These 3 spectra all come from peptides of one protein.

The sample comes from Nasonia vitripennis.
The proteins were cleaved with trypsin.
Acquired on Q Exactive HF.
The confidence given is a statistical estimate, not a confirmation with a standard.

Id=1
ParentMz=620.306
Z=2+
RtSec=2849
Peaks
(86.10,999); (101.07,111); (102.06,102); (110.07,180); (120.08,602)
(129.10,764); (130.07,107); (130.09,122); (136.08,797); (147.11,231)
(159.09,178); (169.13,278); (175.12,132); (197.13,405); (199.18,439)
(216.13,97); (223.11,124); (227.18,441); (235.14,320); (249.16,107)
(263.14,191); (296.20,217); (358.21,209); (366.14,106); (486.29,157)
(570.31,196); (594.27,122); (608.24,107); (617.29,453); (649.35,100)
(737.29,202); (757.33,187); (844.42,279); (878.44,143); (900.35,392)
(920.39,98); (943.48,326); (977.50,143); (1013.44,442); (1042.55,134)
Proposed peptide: ILLYEEC[Carbamidomethyl]GSR
Confidence: high, 99%
Annotation: 86.10 = imm L/I, 102.06 = imm E, 136.08 = imm Y, 175.12 = y1, 199.18 = a2, 227.18 = b2, 608.24 = y5, 737.29 = y6, 900.35 = y7, 1013.44 = y8

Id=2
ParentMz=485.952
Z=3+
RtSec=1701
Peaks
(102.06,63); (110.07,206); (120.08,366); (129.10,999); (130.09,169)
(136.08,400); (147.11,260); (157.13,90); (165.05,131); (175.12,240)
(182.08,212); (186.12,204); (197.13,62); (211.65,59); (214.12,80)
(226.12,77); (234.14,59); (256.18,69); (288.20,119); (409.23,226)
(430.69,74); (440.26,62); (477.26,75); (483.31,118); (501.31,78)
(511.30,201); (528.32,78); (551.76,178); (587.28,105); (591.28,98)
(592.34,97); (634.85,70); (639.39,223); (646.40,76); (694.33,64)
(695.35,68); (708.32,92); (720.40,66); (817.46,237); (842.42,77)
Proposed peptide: RVPSAKPQGLFGAK
Confidence: high, 99%
Annotation: 120.08 = b2-NH3²⁺, 129.10 = y1-H2O, 130.09 = y1-NH3, 147.11 = y1, 256.18 = b2, 409.23 = y8²⁺, 440.26 = b4, 483.31 = a5, 511.30 = b5, 592.34 = y6, 639.39 = b6, 720.40 = y7, 817.46 = y8

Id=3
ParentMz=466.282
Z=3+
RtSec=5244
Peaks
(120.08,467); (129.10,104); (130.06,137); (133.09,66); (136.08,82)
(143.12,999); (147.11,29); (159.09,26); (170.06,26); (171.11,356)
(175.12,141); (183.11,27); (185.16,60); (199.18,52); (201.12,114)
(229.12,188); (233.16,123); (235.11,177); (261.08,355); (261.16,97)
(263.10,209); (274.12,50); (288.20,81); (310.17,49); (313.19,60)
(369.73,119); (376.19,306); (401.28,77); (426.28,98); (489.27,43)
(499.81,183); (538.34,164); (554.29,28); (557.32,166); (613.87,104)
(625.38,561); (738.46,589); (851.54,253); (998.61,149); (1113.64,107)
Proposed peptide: AVIDFLLSHLIR
Confidence: high, 99%
Annotation: 120.08 = imm F, 143.12 = a2, 171.11 = b2, 175.12 = y1, 183.11 = LS-H2O internal, 201.12 = LS internal, 229.12 = ID internal, 233.16 = FL-CO internal, 235.11 = DF-CO internal, 261.16 = FL internal, 263.10 = DF internal, 288.20 = y2, 313.19 = y5²⁺, 369.73 = y6²⁺, 376.19 = IDF internal, 401.28 = y3, 426.28 = y7²⁺, 489.27 = IDFL internal, 499.81 = y8²⁺, 538.34 = y4, 557.32 = y9²⁺, 613.87 = y10²⁺, 625.38 = y5, 738.46 = y6, 851.54 = y7, 998.61 = y8, 1113.64 = y9

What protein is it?
Active breakpoint cluster region-related protein (A0A7M7G3P5).

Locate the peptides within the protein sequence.
ILLYEECGSR (808-817), RVPSAKPQGLFGAK (864-877), AVIDFLLSHLIR (998-1009).

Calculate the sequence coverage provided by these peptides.
Of 1079 residues, they cover 36 (3%).